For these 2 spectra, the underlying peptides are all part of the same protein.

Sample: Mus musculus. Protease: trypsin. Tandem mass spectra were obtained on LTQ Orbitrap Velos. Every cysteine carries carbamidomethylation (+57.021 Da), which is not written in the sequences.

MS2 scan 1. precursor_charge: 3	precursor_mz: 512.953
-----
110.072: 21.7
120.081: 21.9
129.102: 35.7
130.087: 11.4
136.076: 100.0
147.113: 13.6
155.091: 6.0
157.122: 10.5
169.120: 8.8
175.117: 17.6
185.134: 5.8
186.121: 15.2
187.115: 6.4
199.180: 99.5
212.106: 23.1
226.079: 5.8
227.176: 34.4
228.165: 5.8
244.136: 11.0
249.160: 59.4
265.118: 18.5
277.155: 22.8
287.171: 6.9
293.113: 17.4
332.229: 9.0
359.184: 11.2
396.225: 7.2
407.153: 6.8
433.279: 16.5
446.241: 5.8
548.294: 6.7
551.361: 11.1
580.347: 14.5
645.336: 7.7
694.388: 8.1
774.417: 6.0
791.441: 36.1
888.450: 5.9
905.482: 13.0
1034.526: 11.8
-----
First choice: IILYENPNFTGKK (almost certain)
Peak annotations: imm. Y (136.076), a2 (199.180), internal LY-28 (249.160), y7 (791.441), y1-18 (129.102), b2 (227.176), internal LY (277.155), imm. F (120.081), internal YE-28 (265.118), internal YE (293.113), y4 (433.279), y5 (580.347), y1 (147.113), y8 (905.482), y9 (1034.526), y1-17 (130.087), y3 (332.229), y6 (694.388), internal PNFTGK (645.336), y7(2+) (396.225), internal TGK (287.171), y7-17 (774.417), y8-17 (888.450)

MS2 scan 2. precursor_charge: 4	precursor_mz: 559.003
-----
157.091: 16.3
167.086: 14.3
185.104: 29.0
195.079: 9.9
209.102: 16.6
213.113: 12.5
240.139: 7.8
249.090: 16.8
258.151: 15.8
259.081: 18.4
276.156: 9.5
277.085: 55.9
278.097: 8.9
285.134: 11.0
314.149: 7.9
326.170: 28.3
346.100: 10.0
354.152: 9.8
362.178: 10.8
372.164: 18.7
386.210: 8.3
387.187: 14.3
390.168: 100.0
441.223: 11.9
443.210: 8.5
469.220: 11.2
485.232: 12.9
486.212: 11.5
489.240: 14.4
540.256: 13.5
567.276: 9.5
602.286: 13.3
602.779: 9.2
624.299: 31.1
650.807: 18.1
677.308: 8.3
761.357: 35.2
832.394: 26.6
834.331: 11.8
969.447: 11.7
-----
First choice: M(+15.99)EIVDDDVPSFHAHGYQEK (almost certain)
Peak annotations: b3 (390.168), b2 (277.085), y6 (761.357), y5 (624.299), b3-64 (326.170), y7 (832.394), b3-18 (372.164), y11(2+) (650.807), a2 (249.090), internal HA (209.102), b4 (489.240), y3-17 (387.187), internal PSFHA (540.256), y10(2+) (602.286), y8(2+) (485.232), y8 (969.447), internal HGYQ (486.212), internal PSFH (469.220), internal FH (285.134), a3 (362.178), y2 (276.156), y4 (567.276), internal IVDD (443.210)

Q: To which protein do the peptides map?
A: Beta-crystallin B2 (Crybb2, P62696).

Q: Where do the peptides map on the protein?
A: IILYENPNFTGKK (109-121), MEIVDDDVPSFHAHGYQEK (122-140).

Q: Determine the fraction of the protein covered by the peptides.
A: A total of 32 of 205 residues (16%).